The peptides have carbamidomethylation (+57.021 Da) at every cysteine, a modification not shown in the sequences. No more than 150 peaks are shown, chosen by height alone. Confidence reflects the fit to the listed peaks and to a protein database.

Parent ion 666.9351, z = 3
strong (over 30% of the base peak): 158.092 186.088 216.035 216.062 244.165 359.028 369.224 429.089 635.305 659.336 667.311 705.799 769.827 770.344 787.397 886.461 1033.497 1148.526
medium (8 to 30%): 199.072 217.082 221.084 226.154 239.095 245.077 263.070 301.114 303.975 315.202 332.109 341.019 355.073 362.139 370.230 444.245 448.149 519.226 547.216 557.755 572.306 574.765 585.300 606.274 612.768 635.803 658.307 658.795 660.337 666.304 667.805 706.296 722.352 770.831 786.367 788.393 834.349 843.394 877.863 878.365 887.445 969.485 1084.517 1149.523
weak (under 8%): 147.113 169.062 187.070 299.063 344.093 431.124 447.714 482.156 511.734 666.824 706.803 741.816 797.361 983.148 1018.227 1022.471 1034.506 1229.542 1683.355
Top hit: DESEGAGESDGAGDHPEPSR
Probability: 90%
Modifications: none; Share of listed intensity explained: 18%; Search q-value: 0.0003; Protein: A-kinase anchoring protein 12 (AKAP12, A0A3Q1MSB2); Organism: Bos taurus; Observed mass: 1997.783 Da; Order not shown by the fragments: D1-E2, G5-A6, G7-E8, S9-D10, G11-A12, G13-D14, P16-R20
Labelled peaks:
769.827: y16 2+
158.092: y1-NH3
705.799: y14 2+
245.077: b2
217.082: a2
706.296: y14 2+ M+1
612.768: y12 2+
877.863: y18 2+
585.300: y5
834.349: y17 2+
722.352: y6
878.365: y18 2+ M+1
332.109: b3
1022.471: y10
706.803: y14 2+ M+2
511.734: y10 2+
447.714: y8 2+
Apparently also in the isolation window: NADM(+15.99)VQSQEAPK (2+, m/z 667.31): y1 147.113, b2 186.088, y2 244.165, b3 301.114, y3 315.202, y4 444.245, b4 448.149, b5 547.216, y5 572.306, y6 659.336, y7 787.397, y8 886.461, y9 1033.497, y10 1148.526

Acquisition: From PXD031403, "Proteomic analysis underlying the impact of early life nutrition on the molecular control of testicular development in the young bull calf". Sample origin: Bos taurus. Recorded for this sample: material: testes parenchyma. Protein cleavage by trypsin. Peptides were fragmented with HCD and the spectra were recorded on Q Exactive.